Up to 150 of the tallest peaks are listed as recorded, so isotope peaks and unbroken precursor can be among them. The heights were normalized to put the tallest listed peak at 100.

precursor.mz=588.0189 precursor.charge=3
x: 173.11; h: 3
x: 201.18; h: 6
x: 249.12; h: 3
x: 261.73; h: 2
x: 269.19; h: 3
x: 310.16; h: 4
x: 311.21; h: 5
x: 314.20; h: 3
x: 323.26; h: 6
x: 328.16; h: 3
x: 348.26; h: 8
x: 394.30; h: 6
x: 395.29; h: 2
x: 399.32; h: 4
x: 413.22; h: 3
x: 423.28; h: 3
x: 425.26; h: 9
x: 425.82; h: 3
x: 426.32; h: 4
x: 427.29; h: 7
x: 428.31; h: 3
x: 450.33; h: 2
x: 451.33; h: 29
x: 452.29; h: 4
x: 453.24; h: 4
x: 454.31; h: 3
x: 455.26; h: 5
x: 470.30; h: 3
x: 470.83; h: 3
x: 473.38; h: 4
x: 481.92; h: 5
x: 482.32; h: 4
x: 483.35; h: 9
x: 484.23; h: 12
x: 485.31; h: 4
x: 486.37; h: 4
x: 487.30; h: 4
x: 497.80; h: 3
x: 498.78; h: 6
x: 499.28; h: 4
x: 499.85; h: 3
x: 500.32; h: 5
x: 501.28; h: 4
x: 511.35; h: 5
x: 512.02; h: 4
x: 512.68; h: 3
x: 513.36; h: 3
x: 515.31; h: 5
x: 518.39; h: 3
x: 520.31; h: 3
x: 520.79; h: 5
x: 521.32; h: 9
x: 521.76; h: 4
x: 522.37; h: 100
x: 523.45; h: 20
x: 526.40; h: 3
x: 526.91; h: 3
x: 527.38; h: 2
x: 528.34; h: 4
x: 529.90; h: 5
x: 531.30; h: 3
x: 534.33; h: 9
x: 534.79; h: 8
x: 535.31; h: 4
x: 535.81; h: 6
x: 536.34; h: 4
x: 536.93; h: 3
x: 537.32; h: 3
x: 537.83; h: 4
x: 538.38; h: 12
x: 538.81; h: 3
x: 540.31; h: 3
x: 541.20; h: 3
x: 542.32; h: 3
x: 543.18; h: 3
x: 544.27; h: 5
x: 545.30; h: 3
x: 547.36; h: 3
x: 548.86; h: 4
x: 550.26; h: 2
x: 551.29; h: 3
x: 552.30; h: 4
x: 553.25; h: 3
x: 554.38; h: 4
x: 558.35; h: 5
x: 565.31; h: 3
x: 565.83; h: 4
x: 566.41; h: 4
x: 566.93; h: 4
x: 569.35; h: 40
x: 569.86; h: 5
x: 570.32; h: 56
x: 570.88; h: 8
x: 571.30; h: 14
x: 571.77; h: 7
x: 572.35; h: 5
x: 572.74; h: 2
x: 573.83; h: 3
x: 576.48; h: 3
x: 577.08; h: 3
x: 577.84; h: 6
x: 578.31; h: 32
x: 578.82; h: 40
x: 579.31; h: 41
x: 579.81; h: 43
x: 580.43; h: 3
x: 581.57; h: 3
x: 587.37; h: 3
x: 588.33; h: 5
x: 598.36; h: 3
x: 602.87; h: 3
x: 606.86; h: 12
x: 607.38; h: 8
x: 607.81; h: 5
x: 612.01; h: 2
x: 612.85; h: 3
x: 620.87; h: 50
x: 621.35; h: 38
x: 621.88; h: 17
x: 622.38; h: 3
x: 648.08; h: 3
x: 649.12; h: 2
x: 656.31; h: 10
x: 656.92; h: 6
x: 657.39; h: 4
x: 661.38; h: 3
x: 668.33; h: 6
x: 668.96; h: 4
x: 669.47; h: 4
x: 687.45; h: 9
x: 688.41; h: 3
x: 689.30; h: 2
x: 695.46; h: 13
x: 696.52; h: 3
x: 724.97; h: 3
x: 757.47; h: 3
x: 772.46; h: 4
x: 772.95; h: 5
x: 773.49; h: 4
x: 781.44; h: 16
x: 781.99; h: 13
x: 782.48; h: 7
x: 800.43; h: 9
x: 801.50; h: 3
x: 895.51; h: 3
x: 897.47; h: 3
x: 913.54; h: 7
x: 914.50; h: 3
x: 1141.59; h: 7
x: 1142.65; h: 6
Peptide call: TVLIMELINNVAK[iTRAQ8plex] 99%
Mods: an iTRAQ 8-plex tag on K13; Chemical formula: C72[13C]7H140N19[15N]O22S; Precursor mass error: -1.6 ppm; Explained intensity: 31%; Bond coverage: 10 of 12; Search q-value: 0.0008; Protein match: ATP synthase F(1) complex subunit beta, mitochondrial (ATP5F1B, P06576); Location: 213-225; Protein's organism: Homo sapiens; Observed mass: 1761.035 Da; Order not fixed by the main ion series: T1-V2
Fragment matches:
| m/z | ion |
|---|---|
| 173.11 | a2 |
| 201.18 | b2 |
| 314.20 | b3 |
| 425.26 | y5^2 |
| 427.29 | b4 |
| 451.33 | y1 |
| 452.29 | y1 M+1 |
| 522.37 | y2 |
| 523.45 | y2 M+1 |
| 538.38 | y7^2 |
| 558.35 | b5 |
| 620.87 | b11^2 |
| 621.35 | y3 |
| 656.31 | b12^2 |
| 687.45 | b6 |
| 688.41 | b6 M+1 |
| 781.44 | y11^2 |
| 800.43 | b7 |
| 801.50 | b7 M+1 |
| 913.54 | b8 |
| 914.50 | b8 M+1 |
| 1141.59 | b10 |
| 1142.65 | b10 M+1 |

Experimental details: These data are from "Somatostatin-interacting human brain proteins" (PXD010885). Species of origin: Homo sapiens. Sample conditions: material: brain frontal lobe extract; clinical group: non-dementia postmortem; extract: streptavidin affinity capture eluate with biotinylated somatostatin peptide baits; mixed baits: SST28, SST14, SST14Δ7–10 control. Proteolysis was carried out with trypsin. Fragmentation: CID; instrument: Orbitrap Fusion ETD. The fragment scans are low resolution (about ±0.5 m/z).